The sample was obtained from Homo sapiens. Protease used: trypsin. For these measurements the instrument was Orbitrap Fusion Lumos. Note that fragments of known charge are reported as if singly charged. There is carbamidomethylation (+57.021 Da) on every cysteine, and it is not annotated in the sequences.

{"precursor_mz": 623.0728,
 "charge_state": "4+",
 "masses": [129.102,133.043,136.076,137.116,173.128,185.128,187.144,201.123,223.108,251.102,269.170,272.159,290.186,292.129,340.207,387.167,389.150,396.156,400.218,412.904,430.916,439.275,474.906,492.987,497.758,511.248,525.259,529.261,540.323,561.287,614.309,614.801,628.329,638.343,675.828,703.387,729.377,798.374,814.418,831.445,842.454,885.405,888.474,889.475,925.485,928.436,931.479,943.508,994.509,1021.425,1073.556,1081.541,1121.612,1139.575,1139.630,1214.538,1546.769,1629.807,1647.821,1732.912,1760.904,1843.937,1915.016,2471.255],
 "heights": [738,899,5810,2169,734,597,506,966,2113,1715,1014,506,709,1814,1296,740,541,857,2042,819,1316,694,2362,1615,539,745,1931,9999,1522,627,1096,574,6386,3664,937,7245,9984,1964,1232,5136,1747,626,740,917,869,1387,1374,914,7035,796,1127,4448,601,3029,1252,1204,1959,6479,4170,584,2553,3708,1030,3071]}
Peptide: K(+8)CEVLCSQSNK(+8)PVTLTVEQSR(+10)
Reliability: very strong, 99%
Formula: C83[13C]18H175N23[15N]8O36S2
Calculated monoisotopic mass: 2488.2624 Da
Precursor mass error: -0.1 ppm
Neutral mass: 2488.262 Da
Matched peaks: 185.128 (y1), 272.159 (y2), 400.218 (y3), 529.261 (y4), 628.329 (y5), 729.377 (y6), 842.454 (y7), 943.508 (y8), 1139.630 (y10), 525.259 (b4), 638.343 (b5), 798.374 (b6), 885.405 (b7), 1214.538 (b10), 675.828 (b11++), 1546.769 (b13), 1647.821 (b14), 1760.904 (b15), 931.479 (b16++), 511.248 (y4-H2O), 1121.612 (y10-H2O), 1629.807 (b14-H2O), 1843.937 (b16-H2O), 1732.912 (a15), 173.128 (internal VT-CO), 201.123 (internal VT), 389.150 (internal CEV), 133.043 (immonium C(cam))